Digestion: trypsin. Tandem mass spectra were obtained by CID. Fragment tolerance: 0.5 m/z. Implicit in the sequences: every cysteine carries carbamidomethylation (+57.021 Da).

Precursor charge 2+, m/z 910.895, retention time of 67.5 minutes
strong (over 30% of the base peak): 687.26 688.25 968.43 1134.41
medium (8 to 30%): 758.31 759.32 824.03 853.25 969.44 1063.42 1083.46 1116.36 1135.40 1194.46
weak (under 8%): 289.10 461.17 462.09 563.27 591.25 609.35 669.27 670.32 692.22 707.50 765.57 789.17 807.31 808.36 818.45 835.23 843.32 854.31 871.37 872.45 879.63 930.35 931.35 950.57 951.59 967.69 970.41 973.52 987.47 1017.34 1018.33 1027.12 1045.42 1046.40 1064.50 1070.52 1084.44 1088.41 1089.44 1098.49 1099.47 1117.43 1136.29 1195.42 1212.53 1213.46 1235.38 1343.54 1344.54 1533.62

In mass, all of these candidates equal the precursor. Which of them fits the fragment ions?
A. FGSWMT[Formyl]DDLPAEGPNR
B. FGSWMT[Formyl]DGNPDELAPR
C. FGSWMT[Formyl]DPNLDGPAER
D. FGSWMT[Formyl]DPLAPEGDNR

D fits best. The counts of b and y ions that match are 9 for A, 8 for B, 11 for C and 16 for D.

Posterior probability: 90%
Assignments: y2 = 289.10, y4 = 461.17, y4 M+1 = 462.09, b5-H2O = 591.25, b5 = 609.35, y6-NH3 = 670.32, y6 = 687.26, y6 M+1 = 688.25, y7 = 758.31, y7 M+1 = 759.32, b7-H2O = 835.23, b7 = 853.25, y8 = 871.37, y9 = 968.43, y9 M+1 = 969.44, b9-H2O = 1045.42, b9 = 1063.42, y10 = 1083.46, y10 M+1 = 1084.44, b10-H2O = 1116.36, b10 = 1134.41, b10 M+1 = 1135.40, y11-H2O = 1194.46, y11 = 1212.53, y12 = 1343.54